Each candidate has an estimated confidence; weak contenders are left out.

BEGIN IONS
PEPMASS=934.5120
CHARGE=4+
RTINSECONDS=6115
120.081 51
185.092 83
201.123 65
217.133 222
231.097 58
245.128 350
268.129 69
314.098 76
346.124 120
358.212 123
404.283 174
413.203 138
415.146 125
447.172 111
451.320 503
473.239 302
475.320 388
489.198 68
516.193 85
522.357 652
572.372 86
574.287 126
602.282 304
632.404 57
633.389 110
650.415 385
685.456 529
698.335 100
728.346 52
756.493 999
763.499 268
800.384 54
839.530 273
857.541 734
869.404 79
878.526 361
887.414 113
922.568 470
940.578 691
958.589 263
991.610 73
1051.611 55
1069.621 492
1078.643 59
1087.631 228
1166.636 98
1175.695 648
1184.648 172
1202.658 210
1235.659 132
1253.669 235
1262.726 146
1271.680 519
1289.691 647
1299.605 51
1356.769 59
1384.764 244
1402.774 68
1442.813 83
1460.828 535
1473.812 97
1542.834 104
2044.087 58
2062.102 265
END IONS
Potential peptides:
* (tmtpro)-VAPLATTEDSLASIPFIDEPTSPSIDLQAK(tmtpro) - near certain
Elemental formula: C155[13C]14H274N34[15N]4O55; Mass error: +0.7 ppm; Share of listed intensity explained: 86%; Backbone bonds with an ion: 23 of 29; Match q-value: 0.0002; Protein: Rho GTPase activating protein 23 (Arhgap23, F1M2D4); Position in protein: 560-589; Species: Rattus norvegicus
Fragment assignments: 451.320 y1, 522.357 y2, 650.415 y3, 763.499 y4, 878.526 y5, 991.610 y6, 1078.643 y7, 1175.695 y8, 1262.726 y9, 1460.828 y11, 2062.102 y16, 404.283 b1, 475.320 b2, 572.372 b3, 685.456 b4, 756.493 b5, 857.541 b6, 958.589 b7, 1087.631 b8, 1202.658 b9, 1289.691 b10, 1402.774 b11, 1473.812 b12, 632.404 y3-H2O, 633.389 y3-NH3, 1442.813 y11-H2O, 2044.087 y16-H2O, 839.530 b6-H2O, 940.578 b7-H2O, 1069.621 b8-H2O, 1184.648 b9-H2O, 1271.680 b10-H2O, 1384.764 b11-H2O, 1542.834 b13-H2O, 185.092 internal SP, 201.123 internal SL, 217.133 internal PF-CO, 231.097 internal TE, 245.128 internal PF, 346.124 internal TED, 358.212 internal IPF, 413.203 internal PSID, 447.172 internal TTED, 473.239 internal PFID, 602.282 internal PFIDE, 120.081 immonium F

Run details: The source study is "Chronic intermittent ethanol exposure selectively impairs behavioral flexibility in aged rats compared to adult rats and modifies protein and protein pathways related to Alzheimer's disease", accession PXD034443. The sample analysed here came from Rattus norvegicus. Experimental condition: material: hippocampus; time: young adult (8 weeks old at start); tmt mix: ethanol gavage and water gavage rats; fraction: 24. enzyme=trypsin. The experiment used Q Exactive HF as its mass spectrometer.